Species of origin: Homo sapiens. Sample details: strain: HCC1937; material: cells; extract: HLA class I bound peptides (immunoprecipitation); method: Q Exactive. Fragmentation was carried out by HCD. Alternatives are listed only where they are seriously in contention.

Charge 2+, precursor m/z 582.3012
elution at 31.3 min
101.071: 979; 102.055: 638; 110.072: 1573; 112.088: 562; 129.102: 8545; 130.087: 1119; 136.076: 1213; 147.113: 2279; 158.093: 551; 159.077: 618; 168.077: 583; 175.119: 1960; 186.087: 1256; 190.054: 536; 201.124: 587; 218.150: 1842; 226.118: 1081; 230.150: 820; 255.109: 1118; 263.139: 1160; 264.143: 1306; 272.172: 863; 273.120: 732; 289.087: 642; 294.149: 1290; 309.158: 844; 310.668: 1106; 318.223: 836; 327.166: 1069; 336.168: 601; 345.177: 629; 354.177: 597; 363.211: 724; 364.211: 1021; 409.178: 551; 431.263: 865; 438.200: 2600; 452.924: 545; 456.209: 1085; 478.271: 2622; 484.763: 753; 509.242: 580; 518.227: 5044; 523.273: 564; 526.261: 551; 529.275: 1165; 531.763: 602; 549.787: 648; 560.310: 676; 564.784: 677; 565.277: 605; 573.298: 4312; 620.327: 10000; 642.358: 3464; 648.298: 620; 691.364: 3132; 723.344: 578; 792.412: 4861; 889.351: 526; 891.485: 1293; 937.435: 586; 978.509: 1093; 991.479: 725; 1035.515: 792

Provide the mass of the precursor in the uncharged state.
In daltons, 1162.588, from (m/z − 1.00728) × 2.

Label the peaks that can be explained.
101.071  a1
110.072  imm(H)
112.088  imm(R-NH3)
158.093  a2
168.077  b2-H2O
175.119  y1
186.087  b2
201.124  int. VT
226.118  int. APG
255.109  b3-H2O
272.172  y2
273.120  b3
310.668  y6^2
327.166  int. TAPG
345.177  int. GSVT
354.177  b4-H2O
438.200  b10-NH3^2
456.209  b5-NH3
523.273  y5
526.261  b6-H2O
573.298  parent-H2O^2
620.327  y6
691.364  y7
792.412  y8
891.485  y9
978.509  y10

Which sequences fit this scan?
1. QGSVTAPGGHPR (high)

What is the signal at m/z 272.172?
m/z 272.172 is y2: the last 2 residues (PR), charge 1+.

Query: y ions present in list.
y1, y2, y5, y6, y7, y8, y9 and y10.